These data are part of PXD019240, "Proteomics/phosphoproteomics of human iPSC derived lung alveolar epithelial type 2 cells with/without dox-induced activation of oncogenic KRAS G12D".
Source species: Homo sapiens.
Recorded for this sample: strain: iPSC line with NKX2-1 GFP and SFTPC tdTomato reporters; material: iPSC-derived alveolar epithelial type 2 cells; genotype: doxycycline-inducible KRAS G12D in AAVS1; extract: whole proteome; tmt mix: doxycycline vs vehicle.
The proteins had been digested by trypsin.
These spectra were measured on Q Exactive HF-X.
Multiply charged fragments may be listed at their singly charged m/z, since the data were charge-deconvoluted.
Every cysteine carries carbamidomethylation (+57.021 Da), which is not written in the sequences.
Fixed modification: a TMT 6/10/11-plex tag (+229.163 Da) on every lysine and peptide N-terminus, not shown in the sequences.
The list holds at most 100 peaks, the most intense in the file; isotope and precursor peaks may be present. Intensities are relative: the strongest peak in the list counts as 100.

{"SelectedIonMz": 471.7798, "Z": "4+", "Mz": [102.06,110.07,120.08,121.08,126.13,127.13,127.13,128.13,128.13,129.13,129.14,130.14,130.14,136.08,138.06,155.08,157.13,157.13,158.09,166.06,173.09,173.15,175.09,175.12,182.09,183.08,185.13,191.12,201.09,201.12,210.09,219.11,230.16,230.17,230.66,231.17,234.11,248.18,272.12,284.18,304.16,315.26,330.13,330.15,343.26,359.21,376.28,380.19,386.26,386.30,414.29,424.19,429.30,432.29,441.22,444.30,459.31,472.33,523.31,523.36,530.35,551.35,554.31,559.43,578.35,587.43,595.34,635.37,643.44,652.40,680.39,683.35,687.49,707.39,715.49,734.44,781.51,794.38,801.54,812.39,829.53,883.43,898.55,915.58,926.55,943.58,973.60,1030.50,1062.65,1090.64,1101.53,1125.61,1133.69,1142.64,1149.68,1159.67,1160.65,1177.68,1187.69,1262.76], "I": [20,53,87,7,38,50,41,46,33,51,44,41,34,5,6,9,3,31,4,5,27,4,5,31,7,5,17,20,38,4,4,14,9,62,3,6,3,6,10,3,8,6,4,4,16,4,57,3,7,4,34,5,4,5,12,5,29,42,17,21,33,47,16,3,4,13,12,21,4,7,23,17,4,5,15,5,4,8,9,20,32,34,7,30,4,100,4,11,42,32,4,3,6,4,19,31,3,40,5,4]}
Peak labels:
ion	m/z
b4	943.58
F immonium	120.08
cleaved tag	230.17
y1	376.28
tag reporter	129.13
tag reporter	127.13
tag reporter	128.13
tag reporter	129.14
a5	1062.65
tag reporter	127.13
tag reporter	130.14
b6	1177.68
tag reporter	126.13
tag reporter	130.14
y3-CH4SO	530.35
tag reporter	128.13
b5	1090.64
b3	829.53
b6-H2O	1159.67
a4	915.58
y2-CH4SO	459.31
a6	1149.68
y2	523.31
b2	715.49
b1	587.43
a3	801.54
F immonium 13C	121.08
cleaved tag 13C	231.17
b4-NH3	926.55
a2	687.49
y4-CH4SO	643.44
b6-NH3	1160.65
a1	559.43
Putative IDs:
* KQNNFSLAM[+15.9949]K (almost certain, 99%)
Elemental formula: C75[13C]12H145N18[15N]3O22S | Calculated mass: 1883.0907 Da | Mass error: -0.3 ppm | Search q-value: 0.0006 | Protein: DNA-dependent protein kinase catalytic subunit (PRKDC, P78527) | Organism: Homo sapiens | Neutral mass: 1883.090 Da | Stretches of unproven order: L7-A8